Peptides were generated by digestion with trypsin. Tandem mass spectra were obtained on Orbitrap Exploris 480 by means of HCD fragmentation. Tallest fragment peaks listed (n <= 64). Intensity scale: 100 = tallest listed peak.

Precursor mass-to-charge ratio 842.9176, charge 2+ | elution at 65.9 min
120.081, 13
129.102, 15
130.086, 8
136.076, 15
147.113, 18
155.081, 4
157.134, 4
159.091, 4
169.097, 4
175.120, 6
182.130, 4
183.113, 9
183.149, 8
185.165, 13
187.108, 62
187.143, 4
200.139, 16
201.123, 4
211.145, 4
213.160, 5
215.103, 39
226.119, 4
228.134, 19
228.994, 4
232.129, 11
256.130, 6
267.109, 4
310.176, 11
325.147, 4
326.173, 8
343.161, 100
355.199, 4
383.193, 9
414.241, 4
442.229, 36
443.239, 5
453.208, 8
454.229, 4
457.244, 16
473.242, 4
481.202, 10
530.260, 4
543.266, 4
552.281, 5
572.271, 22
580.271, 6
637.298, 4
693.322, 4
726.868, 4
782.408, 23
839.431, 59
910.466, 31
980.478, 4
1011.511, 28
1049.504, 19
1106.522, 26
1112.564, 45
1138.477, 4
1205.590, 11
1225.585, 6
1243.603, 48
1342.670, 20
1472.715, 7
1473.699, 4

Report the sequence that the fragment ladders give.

Charge 2+ and m/z 842.9176 put the neutral mass of the precursor at 1683.821 Da.

y series, C-terminal end first, starting from the mass of water plus a proton (19.018):
y1 147.113: +128.095 = K
y2 310.176: +163.063 = Y
y3 457.244: +147.068 = F
y4 572.271: +115.027 = D
y6 782.408: +210.137 = a gap (could be L/I + P, in either order)
y7 839.431: +57.023 = G
y8 910.466: +71.035 = A
y9 1011.511: +101.045 = T
y10 1112.564: +101.053 = T
y11 1243.603: +131.039 = M
y12 1342.670: +99.067 = V
The whole peptide (MH+) lies 342.16 above the last y ion, matching a gap (residues unknown)

The b-ion series, read from the N-terminus, with a start of 1.007 (one proton):
b2 215.103: +214.096 = a gap (could be D + V, in either order)
b3 343.161: +128.058 = Q
b4 442.229: +99.068 = V

Partial sequence: <214.096>QVMTTAG<210.137>DFYK.

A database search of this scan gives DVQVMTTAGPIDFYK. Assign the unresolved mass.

- DV: calculated 214.095, observed 214.096
- PI: calculated 210.137, observed 210.137
Total: 1683.818 Da calculated, 1683.821 Da from the precursor.

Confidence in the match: very high, 99%
Peak identities: 120.081 is immonium F; 129.102 is y(1)-H2O; 130.086 is y(1)-NH3; 136.076 is immonium Y; 147.113 is y(1); 155.081 is GP internal; 183.149 is PI-CO internal; 187.108 is a(2); 200.139 is VQ-CO internal; 211.145 is PI internal; 215.103 is b(2); 226.119 is AGP internal; 228.134 is VQ internal; 310.176 is y(2); 325.147 is b(3)-H2O; 326.173 is PID internal; 343.161 is b(3); 383.193 is GPID internal; 442.229 is b(4); 457.244 is y(3); 473.242 is PIDF internal; 572.271 is y(4); 726.868 is y(13)-H2O²⁺; 782.408 is y(6); 839.431 is y(7); 910.466 is y(8); 1011.511 is y(9); 1112.564 is y(10); 1225.585 is y(11)-H2O; 1243.603 is y(11); 1342.670 is y(12)